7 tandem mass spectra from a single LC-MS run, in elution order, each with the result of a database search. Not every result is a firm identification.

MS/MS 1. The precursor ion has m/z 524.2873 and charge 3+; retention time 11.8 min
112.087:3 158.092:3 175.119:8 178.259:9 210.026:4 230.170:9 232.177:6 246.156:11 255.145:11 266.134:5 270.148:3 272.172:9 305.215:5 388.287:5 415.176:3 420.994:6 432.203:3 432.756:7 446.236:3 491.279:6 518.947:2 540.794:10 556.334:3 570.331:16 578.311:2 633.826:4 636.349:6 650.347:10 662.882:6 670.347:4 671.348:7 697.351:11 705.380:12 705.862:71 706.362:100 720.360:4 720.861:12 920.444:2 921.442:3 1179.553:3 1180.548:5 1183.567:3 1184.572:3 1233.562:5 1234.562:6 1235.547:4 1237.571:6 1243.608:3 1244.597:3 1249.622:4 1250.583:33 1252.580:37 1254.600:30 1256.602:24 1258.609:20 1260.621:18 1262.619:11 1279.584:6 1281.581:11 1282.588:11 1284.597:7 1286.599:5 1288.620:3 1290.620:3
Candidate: [TMTpro]-GESEK[TMTpro]C[Carbamidomethyl]PR
Posterior probability: 90%
Elemental formula: C53[13C]14H113N15[15N]4O21S | Monoisotopic mass: 1569.8430 Da | Intensity explained: 14% | Bonds covered: 6 of 7 | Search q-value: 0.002 | From protein: Cysteine and glycine-rich protein 3 (Csrp3, P50462) | Protein positions: 115-122
What each peak is:
112.09	imm. R-NH3
158.09	y1-NH3
175.12	y1
255.15	y2-NH3
272.17	y2
305.22	cleaved tag
415.18	y3-NH3
432.20	y3
432.76	y4²⁺
491.28	b2
540.79	y6²⁺
570.33	b5²⁺
578.31	b3
650.35	b6²⁺

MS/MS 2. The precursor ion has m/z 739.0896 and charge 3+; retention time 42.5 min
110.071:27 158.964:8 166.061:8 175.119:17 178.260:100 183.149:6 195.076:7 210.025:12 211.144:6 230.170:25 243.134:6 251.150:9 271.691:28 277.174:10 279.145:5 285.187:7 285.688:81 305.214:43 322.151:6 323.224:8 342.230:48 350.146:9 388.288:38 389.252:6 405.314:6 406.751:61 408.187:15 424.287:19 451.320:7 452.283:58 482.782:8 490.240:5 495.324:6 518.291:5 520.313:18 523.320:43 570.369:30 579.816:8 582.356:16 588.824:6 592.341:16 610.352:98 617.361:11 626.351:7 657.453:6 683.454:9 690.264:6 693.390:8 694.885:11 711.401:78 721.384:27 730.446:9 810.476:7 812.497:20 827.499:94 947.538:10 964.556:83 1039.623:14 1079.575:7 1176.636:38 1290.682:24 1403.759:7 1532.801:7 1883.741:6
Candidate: [TMTpro]-KHLEINPDHPIVETLR
Posterior probability: 95%
Other contenders: K[TMTpro]HLEINPDHPIVETLR - 5%
Elemental formula: C93[13C]7H164N26[15N]2O28 | Monoisotopic mass: 2214.2445 Da | Intensity explained: 54% | Bonds covered: 13 of 15 | From protein: Heat shock protein HSP 90-beta (Hsp90ab1, P11499) | Protein positions: 624-639
What each peak is under the best match:
110.07	imm. H
175.12	y1
183.15	int(PI-CO)
211.14	int(PI)
243.13	int(LE)
251.15	int(HL)
277.17	b2-NH3²⁺
285.69	b2²⁺
305.21	cleaved tag
342.23	b3²⁺
350.15	int(PDH)
389.25	y3
405.31	a1
406.75	b4²⁺
482.78	y8²⁺
518.29	y4
520.31	b6²⁺
570.37	b2
579.82	y10-H2O²⁺
588.82	y10²⁺
617.36	y5
626.35	b8²⁺
683.45	b3
694.89	b9²⁺
730.45	y6
810.48	y7-NH3
812.50	b4
827.50	y7
947.54	y8-NH3
964.56	y8
1039.62	b6
1079.58	y9
1176.64	y10
1290.68	y11
1403.76	y12
1532.80	y13

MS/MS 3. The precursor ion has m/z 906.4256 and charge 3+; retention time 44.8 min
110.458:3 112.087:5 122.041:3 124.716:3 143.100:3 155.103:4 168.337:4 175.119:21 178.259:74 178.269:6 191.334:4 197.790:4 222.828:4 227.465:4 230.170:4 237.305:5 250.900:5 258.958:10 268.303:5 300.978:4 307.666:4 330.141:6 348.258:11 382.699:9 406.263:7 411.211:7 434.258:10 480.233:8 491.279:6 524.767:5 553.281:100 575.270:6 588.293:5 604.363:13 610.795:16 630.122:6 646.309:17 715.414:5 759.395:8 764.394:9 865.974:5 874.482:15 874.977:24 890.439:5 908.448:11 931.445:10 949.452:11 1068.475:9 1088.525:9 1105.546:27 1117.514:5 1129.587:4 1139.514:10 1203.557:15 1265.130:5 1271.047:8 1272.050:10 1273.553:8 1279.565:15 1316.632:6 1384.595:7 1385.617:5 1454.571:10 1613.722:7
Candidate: [TMTpro]-EGIC[Carbamidomethyl]GSC[Carbamidomethyl]AMNIN[Deamidated]GGNTLAC[Carbamidomethyl]TRR
Posterior probability: 90%
Elemental formula: C100[13C]7H182N34[15N]2O38S4 | Monoisotopic mass: 2716.2474 Da | Intensity explained: 49% | Bonds covered: 12 of 21 | From protein: Succinate dehydrogenase [ubiquinone] iron-sulfur subunit, mitochondrial (Sdhb, Q9CQA3) | Protein positions: 97-118
What each peak is:
112.09	imm. R-NH3
175.12	y1
330.14	int(GGNT)
406.26	a1
434.26	b1
491.28	b2
524.77	y9²⁺
553.28	y10²⁺
575.27	y4-NH3
604.36	b3
610.80	y11²⁺
646.31	y5-NH3
759.40	y6-NH3
764.39	b4
890.44	b6-H2O
908.45	b6
1068.48	b7
1088.53	y10-NH3
1105.55	y10
1139.51	b8
1203.56	y11-NH3
1316.63	y12-NH3
1384.60	b10

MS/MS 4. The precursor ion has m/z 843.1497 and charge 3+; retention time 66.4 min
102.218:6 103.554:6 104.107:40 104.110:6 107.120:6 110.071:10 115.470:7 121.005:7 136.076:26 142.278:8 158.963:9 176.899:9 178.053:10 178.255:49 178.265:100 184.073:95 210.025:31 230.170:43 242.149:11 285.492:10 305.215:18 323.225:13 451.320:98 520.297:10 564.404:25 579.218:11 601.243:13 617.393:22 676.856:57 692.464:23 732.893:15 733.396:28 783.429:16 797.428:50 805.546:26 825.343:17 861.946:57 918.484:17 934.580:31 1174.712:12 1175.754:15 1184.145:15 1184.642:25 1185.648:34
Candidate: [TMTpro]-D[Dehydrated]EEK[TMTpro]MELQEIQLK[TMTpro]
Posterior probability: 25%
Other contenders: [TMTpro]-D[Dehydrated]EEK[TMTpro]MEIQEIQLK[TMTpro] - 25%; [TMTpro]-DE[Dehydrated]EK[TMTpro]MELQEIQLK[TMTpro] - 10%; [TMTpro]-DEE[Dehydrated]K[TMTpro]MELQEIQLK[TMTpro] - 10%; another sequence or form - 30%
What each peak is under the best match:
305.22	cleaved tag
451.32	y1
564.40	y2
676.86	b6²⁺
692.46	y3
733.40	b7²⁺
797.43	b8²⁺
805.55	y4
861.95	b9²⁺
918.48	b10²⁺
934.58	y5

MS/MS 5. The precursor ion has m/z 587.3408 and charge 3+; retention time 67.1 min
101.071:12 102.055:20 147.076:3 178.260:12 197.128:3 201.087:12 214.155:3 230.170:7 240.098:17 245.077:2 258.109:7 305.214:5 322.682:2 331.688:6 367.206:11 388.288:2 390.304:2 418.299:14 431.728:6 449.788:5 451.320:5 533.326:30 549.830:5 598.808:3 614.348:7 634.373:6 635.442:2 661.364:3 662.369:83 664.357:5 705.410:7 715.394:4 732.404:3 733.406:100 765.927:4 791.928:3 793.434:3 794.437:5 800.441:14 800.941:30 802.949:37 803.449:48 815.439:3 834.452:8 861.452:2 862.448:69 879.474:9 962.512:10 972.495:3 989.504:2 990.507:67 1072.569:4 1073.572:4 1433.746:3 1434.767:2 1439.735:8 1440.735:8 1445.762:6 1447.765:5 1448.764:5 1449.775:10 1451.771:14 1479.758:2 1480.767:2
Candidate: no peptide assigned

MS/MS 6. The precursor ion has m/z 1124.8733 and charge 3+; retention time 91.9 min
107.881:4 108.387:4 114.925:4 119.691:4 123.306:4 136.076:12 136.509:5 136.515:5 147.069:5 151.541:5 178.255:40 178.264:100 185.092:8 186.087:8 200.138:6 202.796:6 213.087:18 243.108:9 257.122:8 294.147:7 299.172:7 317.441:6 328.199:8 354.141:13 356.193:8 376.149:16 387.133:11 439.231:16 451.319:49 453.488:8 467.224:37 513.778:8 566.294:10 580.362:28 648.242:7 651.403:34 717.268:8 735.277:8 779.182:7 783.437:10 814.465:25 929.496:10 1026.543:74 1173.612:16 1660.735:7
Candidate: QGANIVSLPEC[Carbamidomethyl]FNSPYGTTYFPDYAEK[TMTpro]
Posterior probability: 90%
Elemental formula: C147[13C]7H223N33[15N]2O48S | Monoisotopic mass: 3371.5981 Da | Intensity explained: 63% | Bonds covered: 10 of 26 | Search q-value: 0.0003 | From protein: Omega-amidase NIT2 (Nit2, Q9JHW2) | Protein positions: 34-60
What each peak is:
136.08	imm. Y
185.09	int(SP)
186.09	b2
213.09	int(PD)
243.11	int(GAN)
257.12	b3
299.17	int(ANI)
354.14	b4-NH3
356.19	int(GANI)
376.15	int(PDY)
387.13	int(PEC[Carbamidomethyl])
451.32	y1
467.22	b5-NH3
513.78	y6²⁺
566.29	b6-NH3
580.36	y2
648.24	int(PEC[Carbamidomethyl]FN)
651.40	y3
735.28	int(PEC[Carbamidomethyl]FNS)
783.44	b8
814.47	y4
929.50	y5
1026.54	y6
1173.61	y7

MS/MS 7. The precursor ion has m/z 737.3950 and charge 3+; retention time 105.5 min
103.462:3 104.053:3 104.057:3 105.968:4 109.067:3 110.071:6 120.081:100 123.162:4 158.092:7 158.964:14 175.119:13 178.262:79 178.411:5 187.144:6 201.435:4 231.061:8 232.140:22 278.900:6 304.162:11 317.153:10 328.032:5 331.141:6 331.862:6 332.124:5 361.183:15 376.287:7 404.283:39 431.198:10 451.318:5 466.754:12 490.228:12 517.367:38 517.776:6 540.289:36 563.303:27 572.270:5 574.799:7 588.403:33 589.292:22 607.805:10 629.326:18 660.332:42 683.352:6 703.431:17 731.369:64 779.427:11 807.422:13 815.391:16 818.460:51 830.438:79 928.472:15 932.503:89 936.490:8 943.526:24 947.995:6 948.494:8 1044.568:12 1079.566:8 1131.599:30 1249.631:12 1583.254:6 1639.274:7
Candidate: [TMTpro]-VLADDNFSTIVAAVEEGR
Posterior probability: 99%
Elemental formula: C90[13C]7H157N23[15N]2O33 | Monoisotopic mass: 2209.1551 Da | Intensity explained: 65% | Bonds covered: 17 of 17 | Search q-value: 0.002
What each peak is:
120.08	imm. F
158.09	y1-NH3
175.12	y1
231.06	int(DD)
232.14	y2
361.18	y3
376.29	a1
404.28	b1
490.23	y4
517.37	b2
572.27	y5-NH3
588.40	b3
589.29	y5
660.33	y6
703.43	b4
731.37	y7
818.46	b5
830.44	y8
932.50	b6
943.53	y9
1044.57	y10
1079.57	b7
1131.60	y11
1249.63	b9-H2O

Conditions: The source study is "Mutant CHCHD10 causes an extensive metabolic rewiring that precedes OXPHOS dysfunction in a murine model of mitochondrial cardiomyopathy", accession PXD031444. Species of origin: Mus musculus. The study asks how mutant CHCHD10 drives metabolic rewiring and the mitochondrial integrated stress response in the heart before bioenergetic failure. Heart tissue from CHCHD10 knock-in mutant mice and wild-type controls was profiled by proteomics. Sample details: material: heart. Enzyme used for proteolysis: trypsin. Instrument: Orbitrap Fusion Lumos, HCD.